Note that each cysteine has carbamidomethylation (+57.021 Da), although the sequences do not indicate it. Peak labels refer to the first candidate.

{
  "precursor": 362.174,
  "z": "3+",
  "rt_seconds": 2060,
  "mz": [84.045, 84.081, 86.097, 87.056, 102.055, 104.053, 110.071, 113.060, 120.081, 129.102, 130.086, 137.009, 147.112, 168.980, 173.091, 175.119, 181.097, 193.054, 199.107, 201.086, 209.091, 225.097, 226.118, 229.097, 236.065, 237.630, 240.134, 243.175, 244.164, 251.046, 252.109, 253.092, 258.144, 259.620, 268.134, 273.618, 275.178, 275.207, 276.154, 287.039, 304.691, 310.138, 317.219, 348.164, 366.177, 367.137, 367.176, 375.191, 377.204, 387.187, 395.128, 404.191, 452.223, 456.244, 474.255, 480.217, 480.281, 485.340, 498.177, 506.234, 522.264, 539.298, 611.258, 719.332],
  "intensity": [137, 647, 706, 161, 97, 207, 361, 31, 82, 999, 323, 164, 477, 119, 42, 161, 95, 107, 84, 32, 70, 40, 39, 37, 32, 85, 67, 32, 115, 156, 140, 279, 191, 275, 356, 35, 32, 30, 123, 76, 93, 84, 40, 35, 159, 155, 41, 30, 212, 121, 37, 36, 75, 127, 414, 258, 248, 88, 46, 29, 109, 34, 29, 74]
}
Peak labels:
ion	m/z
immonium E-H2O	84.045
immonium K-NH3	84.081
immonium L/I	86.097
immonium N	87.056
immonium E	102.055
immonium M	104.053
immonium H	110.071
y1-H2O	129.102
y1-NH3	130.086
y1	147.112
y4^2	237.630
y2-H2O	258.144
y2	276.154
b3-H2O	348.164
b3	366.177
int. DHN	367.137
y3	377.204
a4	452.223
y4-H2O	456.244
y4	474.255
b4	480.217
int. DHNM	498.177
b5	611.258
y6	719.332
Candidate: LDHNMPTEK, 0.99
PTMs: none | Monoisotopic mass: 1083.5019 Da | Matched intensity: 62% | Cleavages seen: 6 of 8 | Residues the ladder does not order: L1-H3

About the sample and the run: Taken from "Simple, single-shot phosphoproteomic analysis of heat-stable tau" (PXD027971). Species in the dataset: Macaca mulatta and Rattus norvegicus. Conditions of this sample: material: dorsolateral prefrontal cortex; time: 7 years of age; age group: young; extract: heat-stable fraction, total lysate (unenriched). Proteolytic enzyme: trypsin. Acquisition was done on Q Exactive.